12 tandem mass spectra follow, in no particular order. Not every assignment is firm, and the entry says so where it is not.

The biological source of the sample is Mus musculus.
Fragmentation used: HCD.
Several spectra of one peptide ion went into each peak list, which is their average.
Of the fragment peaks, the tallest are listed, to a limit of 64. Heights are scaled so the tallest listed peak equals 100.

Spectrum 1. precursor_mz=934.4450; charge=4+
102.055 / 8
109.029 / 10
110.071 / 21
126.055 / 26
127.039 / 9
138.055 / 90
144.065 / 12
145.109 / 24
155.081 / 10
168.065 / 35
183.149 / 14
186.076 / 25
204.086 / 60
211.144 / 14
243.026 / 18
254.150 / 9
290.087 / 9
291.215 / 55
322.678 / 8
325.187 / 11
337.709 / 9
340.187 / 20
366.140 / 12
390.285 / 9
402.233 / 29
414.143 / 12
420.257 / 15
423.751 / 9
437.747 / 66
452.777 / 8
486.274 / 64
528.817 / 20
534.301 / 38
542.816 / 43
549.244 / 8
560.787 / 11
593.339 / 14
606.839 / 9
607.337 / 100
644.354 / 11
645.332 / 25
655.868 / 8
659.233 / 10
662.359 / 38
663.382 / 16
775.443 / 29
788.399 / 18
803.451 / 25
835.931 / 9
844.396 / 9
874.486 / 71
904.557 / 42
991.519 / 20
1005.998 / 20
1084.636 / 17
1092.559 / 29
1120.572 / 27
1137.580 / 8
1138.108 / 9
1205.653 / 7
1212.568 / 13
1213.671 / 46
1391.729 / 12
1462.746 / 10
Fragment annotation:
607.337: b8(2+)
874.486: b5
437.747: b5(2+)
486.274: b6(2+)
291.215: y1
1213.671: b8
542.816: b7(2+)
534.301: y3
662.359: y4
402.233: b4(2+)
775.443: y5
1092.559: y8
803.451: b4
645.332: y4-NH3
145.109: tag ion
110.071: imm H
340.187: PLE internal
1005.998: y18(2+)
991.519: y7
1084.636: b7
420.257: y2
183.149: PL-CO internal
211.144: PL internal
1212.568: y22-H3PO4(2+)
1391.729: y11
644.354: y4-H2O
155.081: PG internal
1462.746: y12
337.709: b3(2+)
835.931: y14(2+)
655.868: b9(2+)
102.055: imm E
322.678: y4-H2O(2+)
549.244: PGADHA internal
1205.653: y9
Candidate: (itraq4)-QK(itraq4)EEAPLEPSC(cam)S(ph)PGADHAAGEITSEIQNEK(itraq4) (probable, 85%) or (itraq4)-QK(itraq4)EEAPLEPS(ph)C(cam)SPGADHAAGEITSEIQNEK(itraq4) (unlikely, 15%)
Same sequence; the site is what is uncertain.
Protein: CapZ-interacting protein (Rcsd1, Q3UZA1)
Residues: 369-398
Protein's organism: Mus musculus
Order not shown by the fragments: Q1-E3, S10-S12, P13-D16, H17-A18, G20-E21, S24-E25

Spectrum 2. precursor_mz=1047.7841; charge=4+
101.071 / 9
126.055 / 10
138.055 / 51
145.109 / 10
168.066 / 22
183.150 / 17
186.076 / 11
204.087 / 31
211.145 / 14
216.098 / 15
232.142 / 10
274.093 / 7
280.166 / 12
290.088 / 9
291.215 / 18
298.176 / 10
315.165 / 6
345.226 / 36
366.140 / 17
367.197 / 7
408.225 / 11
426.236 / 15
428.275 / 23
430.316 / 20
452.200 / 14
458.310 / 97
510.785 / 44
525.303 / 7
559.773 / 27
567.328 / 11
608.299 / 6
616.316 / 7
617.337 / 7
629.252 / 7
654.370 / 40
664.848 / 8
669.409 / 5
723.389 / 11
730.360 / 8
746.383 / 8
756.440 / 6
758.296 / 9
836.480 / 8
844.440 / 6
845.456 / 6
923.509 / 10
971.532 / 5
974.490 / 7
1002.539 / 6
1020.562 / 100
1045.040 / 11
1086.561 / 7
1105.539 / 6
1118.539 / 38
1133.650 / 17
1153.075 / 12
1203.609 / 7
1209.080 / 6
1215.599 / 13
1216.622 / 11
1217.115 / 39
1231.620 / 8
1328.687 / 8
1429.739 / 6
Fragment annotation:
1020.562: y8-H3PO4
458.310: b3
510.785: y8-H3PO4(2+)
654.370: y4
1217.115: b19(2+)
1118.539: y8
345.226: b2
559.773: y8(2+)
428.275: y2
430.316: a3
291.215: y1
1133.650: y9-H3PO4
183.150: LP-CO internal
426.236: QPLS internal
216.098: SQ internal
211.145: LP internal
1215.599: b10
1153.075: b18(2+)
280.166: PLS-H2O internal
1216.622: b10 13C
567.328: y9-H3PO4(2+)
1045.040: b16(2+)
723.389: y5-H3PO4
298.176: PLS internal
145.109: tag ion
232.142: b1
923.509: y7-H3PO4
101.071: imm Q
1328.687: b11
836.480: y6-H3PO4
1231.620: y9
616.316: y9(2+)
525.303: PLSQV internal
1086.561: b9
617.337: K(itraq4)SEQ internal
629.252: PNSSQD internal
315.165: SQV internal
756.440: b6
971.532: b8
669.409: b5
Candidate: (itraq4)-SLLPNSSQDELMEVEK(itraq4)SEQPLSQVLPSLS(ph)PEHK(itraq4) (confident, 98%)
Protein: Serine/arginine repetitive matrix protein 2 (Srrm2, Q8BTI8)
Residues: 1188-1220
Protein's organism: Mus musculus
Order not shown by the fragments: P4-N5, S7-Q8, M12-K16, S17-E18, P20-V24, P26-S29, P30-E31

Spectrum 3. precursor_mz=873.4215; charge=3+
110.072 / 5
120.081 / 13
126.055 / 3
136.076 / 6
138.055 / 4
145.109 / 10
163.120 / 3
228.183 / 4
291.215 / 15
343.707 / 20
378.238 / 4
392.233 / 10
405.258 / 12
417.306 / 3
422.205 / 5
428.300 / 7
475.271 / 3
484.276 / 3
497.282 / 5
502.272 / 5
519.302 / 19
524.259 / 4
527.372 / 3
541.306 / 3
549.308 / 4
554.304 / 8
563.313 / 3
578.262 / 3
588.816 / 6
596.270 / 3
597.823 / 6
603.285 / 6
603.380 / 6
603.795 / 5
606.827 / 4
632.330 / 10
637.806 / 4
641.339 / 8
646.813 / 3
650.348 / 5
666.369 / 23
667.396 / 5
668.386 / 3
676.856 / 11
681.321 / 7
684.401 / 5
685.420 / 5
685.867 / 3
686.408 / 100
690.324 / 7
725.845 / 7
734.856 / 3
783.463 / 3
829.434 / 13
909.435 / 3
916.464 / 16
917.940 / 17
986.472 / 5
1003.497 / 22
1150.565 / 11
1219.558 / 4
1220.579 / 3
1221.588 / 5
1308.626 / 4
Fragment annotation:
686.408: b4-H3PO4
666.369: y4
1003.497: y7
343.707: b4-H3PO4(2+)
519.302: y3
917.940: y16(2+)
916.464: y6
291.215: y1
120.081: imm F
829.434: y5
405.258: y2
1150.565: y8
145.109: tag ion
392.233: b5-H3PO4(2+)
690.324: b11-H2O(2+)
725.845: b12-H2O(2+)
136.076: imm Y
502.272: y3-NH3
986.472: y7-NH3
650.348: b11-H3PO4(2+)
524.259: b7-H2O(2+)
606.827: b10-H3PO4(2+)
1308.626: y10
734.856: b12(2+)
563.313: b9-H3PO4(2+)
909.435: y16-NH3(2+)
484.276: b7-H3PO4(2+)
783.463: b5-H3PO4
646.813: b10-H2O(2+)
685.867: b12-H3PO4(2+)
417.306: b1
Candidate: (itraq4)-K(itraq4)GET(ph)PPSGTSSAFSSYFNNK(itraq4) (confident, 99%)
Protein: Disabled homolog 2 (Dab2, P98078)
Residues: 668-687
Protein's organism: Mus musculus
Order not shown by the fragments: G2-T4, P5-S10, S11-A12

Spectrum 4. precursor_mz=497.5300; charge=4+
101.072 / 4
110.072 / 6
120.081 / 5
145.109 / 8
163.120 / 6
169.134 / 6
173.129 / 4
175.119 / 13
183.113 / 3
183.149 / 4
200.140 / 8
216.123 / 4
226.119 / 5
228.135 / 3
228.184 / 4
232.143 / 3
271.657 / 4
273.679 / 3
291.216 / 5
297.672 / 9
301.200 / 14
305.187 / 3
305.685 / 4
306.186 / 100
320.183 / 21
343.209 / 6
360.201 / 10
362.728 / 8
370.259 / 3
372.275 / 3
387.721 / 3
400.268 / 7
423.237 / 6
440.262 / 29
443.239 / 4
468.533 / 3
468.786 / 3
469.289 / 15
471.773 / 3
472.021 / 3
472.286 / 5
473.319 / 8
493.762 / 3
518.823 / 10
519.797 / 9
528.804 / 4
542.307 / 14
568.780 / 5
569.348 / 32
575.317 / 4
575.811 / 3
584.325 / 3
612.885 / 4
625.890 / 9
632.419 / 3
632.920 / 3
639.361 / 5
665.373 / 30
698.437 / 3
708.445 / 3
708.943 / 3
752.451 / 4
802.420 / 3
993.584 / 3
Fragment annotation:
569.348: y9(2+)
665.373: y6
440.262: y4
469.289: y7(2+)
542.307: b4-H3PO4
175.119: y1
518.823: y8(2+)
360.201: b2
625.890: y10(2+)
145.109: tag ion
473.319: TVK(itraq4) internal
343.209: y3
423.237: y4-NH3
639.361: b5-H3PO4
101.072: imm Q
612.885: b9-H3PO4(2+)
752.451: b6-H3PO4
232.143: b1
Candidate: (itraq4)-SQLS(ph)PLTVK(itraq4)PQPPAR (confident, 99%)
Protein: Tetratricopeptide repeat protein 28 (Ttc28, Q80XJ3)
Residues: 2216-2230
Protein's organism: Mus musculus
Order not shown by the fragments: L3-P5, P10-Q11, P13-A14

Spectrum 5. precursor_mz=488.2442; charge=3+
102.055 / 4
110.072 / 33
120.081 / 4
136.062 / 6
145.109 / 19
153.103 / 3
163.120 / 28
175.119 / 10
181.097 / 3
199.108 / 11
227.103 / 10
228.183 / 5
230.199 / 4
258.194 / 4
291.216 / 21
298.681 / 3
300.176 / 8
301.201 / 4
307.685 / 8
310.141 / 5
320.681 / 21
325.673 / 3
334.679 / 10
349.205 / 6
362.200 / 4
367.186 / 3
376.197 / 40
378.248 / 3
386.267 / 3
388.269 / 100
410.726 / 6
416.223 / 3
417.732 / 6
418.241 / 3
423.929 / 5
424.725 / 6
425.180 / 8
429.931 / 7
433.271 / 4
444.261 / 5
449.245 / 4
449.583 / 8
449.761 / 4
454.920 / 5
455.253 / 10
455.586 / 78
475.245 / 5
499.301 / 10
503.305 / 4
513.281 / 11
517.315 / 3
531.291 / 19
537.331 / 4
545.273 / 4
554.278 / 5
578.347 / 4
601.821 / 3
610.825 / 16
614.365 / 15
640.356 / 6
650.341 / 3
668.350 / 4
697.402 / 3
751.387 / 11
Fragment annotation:
388.269: y2
455.586: parent-H3PO4(3+)
376.197: b6-H3PO4(2+)
110.072: imm H
291.216: y1
145.109: tag ion
531.291: b4
614.365: y4
513.281: b4-H2O
199.108: PE-CO internal
751.387: b6-H3PO4
334.679: b5(2+)
499.301: y3-H2O
227.103: PE internal
307.685: y4(2+)
424.725: b7-H3PO4(2+)
640.356: a5
417.732: y6-H3PO4(2+)
349.205: y5-H3PO4(2+)
444.261: b3
554.278: y9-H3PO4(2+)
668.350: b5
258.194: b1
102.055: imm E
230.199: a1
650.341: b5-H2O
697.402: y5-H3PO4
418.241: y6-H3PO4(2+) 13C
325.673: b5-H2O(2+)
298.681: y4-H2O(2+)
517.315: y3
Candidate: (itraq4)-LEGSHT(ph)PEPK(itraq4) (confident, 99%)
Protein: Vasculin-like protein 1 (Gpbp1l1, Q6NZP2)
Residues: 348-357
Protein's organism: Mus musculus
Order not shown by the fragments: E2-G3

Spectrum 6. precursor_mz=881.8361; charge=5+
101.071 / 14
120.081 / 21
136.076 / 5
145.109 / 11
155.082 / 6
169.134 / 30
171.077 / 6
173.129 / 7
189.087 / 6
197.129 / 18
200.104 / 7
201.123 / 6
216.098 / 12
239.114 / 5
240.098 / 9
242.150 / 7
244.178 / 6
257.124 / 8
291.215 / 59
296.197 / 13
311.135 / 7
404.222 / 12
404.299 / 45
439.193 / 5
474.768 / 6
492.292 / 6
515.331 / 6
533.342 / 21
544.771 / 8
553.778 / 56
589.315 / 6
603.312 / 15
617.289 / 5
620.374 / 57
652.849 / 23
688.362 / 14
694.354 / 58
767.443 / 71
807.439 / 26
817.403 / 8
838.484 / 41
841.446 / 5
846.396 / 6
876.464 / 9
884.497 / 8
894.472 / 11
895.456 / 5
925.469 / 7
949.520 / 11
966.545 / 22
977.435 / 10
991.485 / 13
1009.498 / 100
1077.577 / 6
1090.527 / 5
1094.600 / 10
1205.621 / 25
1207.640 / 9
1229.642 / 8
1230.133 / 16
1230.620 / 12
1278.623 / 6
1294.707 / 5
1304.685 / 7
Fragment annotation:
1009.498: b8
767.443: y5
291.215: y1
694.354: b5
620.374: y4
404.299: y2
838.484: y6
169.134: PV-CO internal
807.439: b6
1205.621: b10
966.545: y7
120.081: imm F
533.342: y3
197.129: PV internal
1230.133: y22-H3PO4(2+) 13C
101.071: imm Q
296.197: PVV internal
991.485: b8-H2O
1230.620: y22-H3PO4(2+) 13C2
216.098: SQ internal
145.109: tag ion
894.472: b7
949.520: y7-NH3
1094.600: y8
876.464: b7-H2O
1229.642: y22-H3PO4(2+)
257.124: QQ internal
242.150: LQ internal
200.104: QA internal
173.129: IS-CO internal
1304.685: b11
1278.623: y22(2+)
201.123: IS internal
492.292: b3
244.178: b1
171.077: TS-H2O internal
515.331: y3-H2O
474.768: y7-H2O(2+)
155.082: PG internal
189.087: TS internal
1077.577: y8-NH3
1294.707: y10
Candidate: (itraq4)-VFTSDISDPVVASTSQAPGMNLS(ph)HSASSLSLQQAFSELK(itraq4) (unlikely, 25%) or (itraq4)-VFTSDISDPVVASTSQAPGMNLSHS(ph)ASSLSLQQAFSELK(itraq4) (unlikely, 25%) or (itraq4)-VFTSDISDPVVASTSQAPGMNLSHSAS(ph)SLSLQQAFSELK(itraq4) (unlikely, 20%) or (itraq4)-VFTSDISDPVVASTSQAPGMNLSHSASS(ph)LSLQQAFSELK(itraq4) (unlikely, 20%)
Same sequence; the site is what is uncertain.
Protein: Serine/threonine-protein kinase WNK1 (Wnk1, P83741)
Residues: 1268-1306
Protein's organism: Mus musculus

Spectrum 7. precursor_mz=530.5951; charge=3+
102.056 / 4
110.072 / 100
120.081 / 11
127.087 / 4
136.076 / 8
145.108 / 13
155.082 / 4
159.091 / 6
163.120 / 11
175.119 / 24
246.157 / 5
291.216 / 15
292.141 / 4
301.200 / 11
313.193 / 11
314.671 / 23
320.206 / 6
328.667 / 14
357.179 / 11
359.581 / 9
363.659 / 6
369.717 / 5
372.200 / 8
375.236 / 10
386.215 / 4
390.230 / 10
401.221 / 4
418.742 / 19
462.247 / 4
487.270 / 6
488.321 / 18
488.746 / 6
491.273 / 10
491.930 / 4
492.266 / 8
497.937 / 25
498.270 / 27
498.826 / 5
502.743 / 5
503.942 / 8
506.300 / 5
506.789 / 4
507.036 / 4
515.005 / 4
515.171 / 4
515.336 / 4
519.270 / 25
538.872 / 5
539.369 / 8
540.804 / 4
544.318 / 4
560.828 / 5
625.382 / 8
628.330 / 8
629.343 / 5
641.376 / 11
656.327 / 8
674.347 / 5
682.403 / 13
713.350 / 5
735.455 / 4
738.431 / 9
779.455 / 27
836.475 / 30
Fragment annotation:
110.072: imm H
836.475: y8
498.270: parent-H3PO4(3+) 13C
779.455: y7
497.937: parent-H3PO4(3+)
519.270: b4-H3PO4
175.119: y1
418.742: y8(2+)
488.321: y4
328.667: b5-H3PO4(2+)
145.108: tag ion
682.403: y6
357.179: b6-H3PO4(2+)
120.081: imm F
313.193: y5(2+)
375.236: y3
390.230: y7(2+)
625.382: y5
372.200: b3-H3PO4
656.327: b5-H3PO4
487.270: y9(2+)
713.350: b6-H3PO4
502.743: b9-H3PO4(2+)
246.157: b1
127.087: GP-CO internal
292.141: HGP internal
155.082: GP internal
Candidate: (itraq4)-TGS(ph)FHGPGHLSLR (probable, 90%) or (itraq4)-T(ph)GSFHGPGHLSLR (unlikely, 5%)
Same sequence; the site is what is uncertain.
Protein: Rho GTPase-activating protein 7 (Dlc1, Q9R0Z9)
Residues: 404-416
Protein's organism: Mus musculus
Order not shown by the fragments: G2-F4, S11-L12

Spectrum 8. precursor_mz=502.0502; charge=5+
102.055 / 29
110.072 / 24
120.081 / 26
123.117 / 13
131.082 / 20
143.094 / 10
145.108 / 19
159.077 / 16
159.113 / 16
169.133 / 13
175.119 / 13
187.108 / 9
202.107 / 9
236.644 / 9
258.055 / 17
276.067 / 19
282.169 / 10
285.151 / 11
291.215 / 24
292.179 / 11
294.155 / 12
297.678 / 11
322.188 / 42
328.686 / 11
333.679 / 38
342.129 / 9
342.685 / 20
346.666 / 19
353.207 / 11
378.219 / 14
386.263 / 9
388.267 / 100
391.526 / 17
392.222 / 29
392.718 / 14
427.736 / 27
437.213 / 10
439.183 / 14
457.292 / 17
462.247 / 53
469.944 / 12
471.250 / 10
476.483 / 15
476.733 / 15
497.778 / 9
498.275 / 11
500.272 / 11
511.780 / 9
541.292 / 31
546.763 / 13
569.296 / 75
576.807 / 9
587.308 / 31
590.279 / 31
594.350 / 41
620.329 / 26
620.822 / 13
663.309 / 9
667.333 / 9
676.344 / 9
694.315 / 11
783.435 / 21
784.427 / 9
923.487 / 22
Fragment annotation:
388.267: y2
569.296: b4-H2O
462.247: b8-H2O(2+)
594.350: y4-H3PO4
333.679: b5-H2O(2+)
541.292: y9-H3PO4(2+)
590.279: y9(2+)
587.308: b4
392.222: b6(2+)
102.055: imm E
427.736: b7(2+)
620.329: y11-H3PO4(2+)
120.081: imm F
110.072: imm H
291.215: y1
923.487: b8-H2O
783.435: b6
342.685: b5(2+)
131.082: AS-CO internal
145.108: tag ion
346.666: y4(2+)
457.292: y3-H3PO4
159.077: AS internal
159.113: SV-CO internal
392.718: b6(2+) 13C
620.822: y11-H3PO4(2+) 13C
546.763: y8(2+)
294.155: b4(2+)
297.678: y4-H3PO4(2+)
353.207: b2
500.272: b3
285.151: b4-H2O(2+)
498.275: y8-H3PO4(2+) 13C
471.250: b8(2+)
282.169: b1
784.427: b6 13C
576.807: y10-H3PO4(2+)
511.780: b9-H2O(2+)
187.108: SV internal
497.778: y8-H3PO4(2+)
Candidate: (itraq4)-HAFSPVASVESASGETLHS(ph)PK(itraq4) (confident, 99%)
Protein: Alpha-2-HS-glycoprotein (Ahsg, P29699)
Residues: 302-322
Protein's organism: Mus musculus
Order not shown by the fragments: V9-A12, G14-L17, H18-S19

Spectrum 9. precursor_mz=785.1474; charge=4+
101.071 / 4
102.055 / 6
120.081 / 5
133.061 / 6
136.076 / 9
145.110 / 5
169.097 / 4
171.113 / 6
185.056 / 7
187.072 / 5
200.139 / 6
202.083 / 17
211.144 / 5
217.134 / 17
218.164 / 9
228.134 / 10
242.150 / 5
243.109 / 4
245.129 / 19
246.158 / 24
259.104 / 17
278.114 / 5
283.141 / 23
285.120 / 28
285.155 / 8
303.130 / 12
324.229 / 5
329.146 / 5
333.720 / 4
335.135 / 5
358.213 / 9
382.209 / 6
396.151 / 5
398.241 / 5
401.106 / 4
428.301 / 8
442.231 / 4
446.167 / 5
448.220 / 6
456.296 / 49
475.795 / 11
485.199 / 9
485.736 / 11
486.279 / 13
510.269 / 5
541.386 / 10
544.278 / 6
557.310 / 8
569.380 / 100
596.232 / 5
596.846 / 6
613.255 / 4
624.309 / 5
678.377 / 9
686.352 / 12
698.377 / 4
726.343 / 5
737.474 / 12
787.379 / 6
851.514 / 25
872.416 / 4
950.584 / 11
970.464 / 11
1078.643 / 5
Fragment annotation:
569.380: b4
456.296: b3
851.514: b7
246.158: b1
283.141: PAN internal
245.129: PF internal
217.134: PF-CO internal
202.083: y2-H3PO4
486.279: PFLQ internal
737.474: b6
686.352: PFLQAE internal
303.130: y3-H3PO4
950.584: b8
228.134: VQ internal
541.386: a4
358.213: PFL internal
136.076: imm Y
218.164: a1
557.310: PFLQA internal
285.155: ANV internal
428.301: a3
382.209: PANV internal
200.139: VQ-CO internal
133.061: y1
171.113: GL internal
448.220: NYGL internal
102.055: imm E
335.135: NYG internal
120.081: imm F
510.269: PANVQ internal
278.114: NY internal
242.150: LQ internal
329.146: QAE internal
145.110: tag ion
211.144: PI internal
624.309: PANVQN internal
1078.643: b9
187.072: GE internal
324.229: PIL internal
398.241: GLNI internal
401.106: y3
243.109: QN internal
169.097: PA internal
442.231: LQAE internal
101.071: imm Q
Candidate: (itraq4)-TPILPANVQNYGLNIIGEPFLQAETS(ph)N (probable, 85%)
Protein: Nuclear factor 1 B-type (Nfib, P97863)
Residues: 544-570
Protein's organism: Mus musculus
Order not shown by the fragments: P2-I3, P5-A6, N10-E24, T25-S26

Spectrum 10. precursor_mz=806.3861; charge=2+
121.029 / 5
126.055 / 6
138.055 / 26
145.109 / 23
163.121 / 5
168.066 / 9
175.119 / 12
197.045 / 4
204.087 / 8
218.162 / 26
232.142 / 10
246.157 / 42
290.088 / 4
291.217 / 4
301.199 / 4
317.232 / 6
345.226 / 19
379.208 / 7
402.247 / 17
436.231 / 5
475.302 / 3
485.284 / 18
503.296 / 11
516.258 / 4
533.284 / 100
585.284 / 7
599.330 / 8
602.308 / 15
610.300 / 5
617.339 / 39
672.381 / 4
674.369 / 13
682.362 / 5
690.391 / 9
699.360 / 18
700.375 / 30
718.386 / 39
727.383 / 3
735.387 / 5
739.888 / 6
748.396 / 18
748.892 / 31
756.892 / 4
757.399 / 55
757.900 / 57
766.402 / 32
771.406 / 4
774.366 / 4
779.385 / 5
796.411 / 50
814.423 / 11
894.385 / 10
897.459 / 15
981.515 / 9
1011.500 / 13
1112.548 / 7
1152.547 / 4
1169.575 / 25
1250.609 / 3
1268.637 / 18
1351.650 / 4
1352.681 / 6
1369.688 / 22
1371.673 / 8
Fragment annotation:
533.284: y5
757.900: parent-H3PO4(2+) 13C
757.399: parent-H3PO4(2+)
796.411: y8-H3PO4
246.157: b1
718.386: b6
617.339: b5
700.375: b6-H2O
218.162: a1
1169.575: y12-H3PO4
145.109: tag ion
345.226: b2
699.360: y7-H3PO4
485.284: b4-H2O
1268.637: y13-H3PO4
402.247: b3
602.308: y6-H3PO4
897.459: y9-H3PO4
1011.500: y10-H3PO4
175.119: y1
503.296: b4
232.142: y2
894.385: y8
981.515: b9-H3PO4
690.391: a6
599.330: b5-H2O
1112.548: y11-H3PO4
379.208: y3
585.284: y12-H3PO4(2+)
317.232: a2
436.231: y4
516.258: y5-NH3
475.302: a4
Candidate: (itraq4)-TVGTNTPPS(ph)PGFGR (confident, 99%)
Protein: Tensin-1 (Tns1, E9Q0S6)
Residues: 1338-1351
Protein's organism: Mus musculus
Order not shown by the fragments: P7-S9

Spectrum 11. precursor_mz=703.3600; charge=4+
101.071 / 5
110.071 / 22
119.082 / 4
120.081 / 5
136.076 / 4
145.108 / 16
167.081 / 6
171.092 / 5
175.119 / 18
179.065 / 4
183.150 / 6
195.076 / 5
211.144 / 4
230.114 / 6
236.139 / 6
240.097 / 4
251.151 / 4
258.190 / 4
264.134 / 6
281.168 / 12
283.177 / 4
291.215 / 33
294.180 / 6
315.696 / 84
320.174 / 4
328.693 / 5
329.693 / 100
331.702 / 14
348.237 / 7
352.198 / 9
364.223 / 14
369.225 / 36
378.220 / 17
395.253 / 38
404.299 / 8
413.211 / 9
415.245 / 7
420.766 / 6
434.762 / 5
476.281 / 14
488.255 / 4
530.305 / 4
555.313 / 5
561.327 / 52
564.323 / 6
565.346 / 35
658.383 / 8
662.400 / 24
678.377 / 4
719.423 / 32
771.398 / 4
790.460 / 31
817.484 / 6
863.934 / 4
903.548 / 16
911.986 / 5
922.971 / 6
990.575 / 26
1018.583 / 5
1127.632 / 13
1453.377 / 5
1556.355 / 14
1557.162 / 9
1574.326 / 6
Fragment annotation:
329.693: b5-H3PO4(2+)
561.327: b4-H3PO4
395.253: b2
369.225: y3
565.346: y5
719.423: y7
790.460: y8
990.575: y10
662.400: y6
110.071: imm H
175.119: y1
378.220: b6-H3PO4(2+)
145.108: tag ion
903.548: y9
331.702: y6(2+)
1127.632: y11
281.168: b4-H3PO4(2+)
352.198: y3-NH3
658.383: b5-H3PO4
922.971: y17(2+)
183.150: LP-CO internal
230.114: TQ internal
564.323: y11(2+)
294.180: PPV internal
101.071: imm Q
434.762: b7-H3PO4(2+)
555.313: y11-H2O(2+)
678.377: y13(2+)
251.151: LH internal
211.144: LP internal
863.934: y16-NH3(2+)
283.177: y5(2+)
Candidate: (itraq4)-HLPS(ph)PPLTQEMDLHSIAGPPVPPR (confident, 99%)
Protein: Son of sevenless homolog 1 (Sos1, Q62245)
Residues: 1258-1281
Protein's organism: Mus musculus
Order not shown by the fragments: H1-L2, P3-L7, T8-M11, D12-L13, P20-V21

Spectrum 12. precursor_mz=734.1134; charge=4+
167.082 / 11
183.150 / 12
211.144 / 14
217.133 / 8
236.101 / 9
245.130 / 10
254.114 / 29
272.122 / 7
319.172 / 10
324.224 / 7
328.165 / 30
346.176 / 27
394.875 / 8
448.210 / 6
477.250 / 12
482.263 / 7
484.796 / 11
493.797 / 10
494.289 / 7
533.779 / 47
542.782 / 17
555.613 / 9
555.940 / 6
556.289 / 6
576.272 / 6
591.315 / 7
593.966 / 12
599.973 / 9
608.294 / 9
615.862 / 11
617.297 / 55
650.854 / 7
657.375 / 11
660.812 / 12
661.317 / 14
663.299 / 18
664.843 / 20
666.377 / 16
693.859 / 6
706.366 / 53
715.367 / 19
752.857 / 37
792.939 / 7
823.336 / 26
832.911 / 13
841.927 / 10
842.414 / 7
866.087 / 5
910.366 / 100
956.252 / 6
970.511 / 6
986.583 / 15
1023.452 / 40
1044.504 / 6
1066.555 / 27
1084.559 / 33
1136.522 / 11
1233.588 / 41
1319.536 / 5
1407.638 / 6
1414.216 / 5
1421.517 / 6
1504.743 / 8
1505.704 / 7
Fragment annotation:
910.366: y8
617.297: y11(2+)
706.366: b11-H2O(2+)
533.779: b8-H2O(2+)
1233.588: y11
1023.452: y9
752.857: y14(2+)
1084.559: b8
328.165: PFT-H2O internal
254.114: PSS-H2O internal
1066.555: b8-H2O
346.176: PFT internal
823.336: y7
664.843: b10(2+)
715.367: b11(2+)
663.299: y6
542.782: b8(2+)
666.377: b11-H3PO4(2+)
986.583: b8-H3PO4
211.144: PL internal
661.317: y12(2+) 13C
660.812: y12(2+)
183.150: PL-CO internal
1136.522: y10
615.862: b10-H3PO4(2+)
493.797: b8-H3PO4(2+)
319.172: y3
245.130: PF internal
841.927: b14-H2O(2+)
608.294: y11-H2O(2+)
217.133: PF-CO internal
591.315: b9(2+)
494.289: b8-H3PO4(2+) 13C
272.122: PSS internal
482.263: PSSPL internal
324.224: PLL internal
842.414: b14-NH3(2+)
576.272: y5
1407.638: y13
448.210: y4
Candidate: (itraq4)-K(itraq4)GVS(ph)ASSVPFTPSSPLLSC(cam)SQEGSR (possible, 60%) or (itraq4)-K(itraq4)GVSAS(ph)SVPFTPSSPLLSC(cam)SQEGSR (unlikely, 35%)
Same sequence; the site is what is uncertain.
Protein: ARF GTPase-activating protein GIT1 (Git1, Q68FF6)
Residues: 567-591
Protein's organism: Mus musculus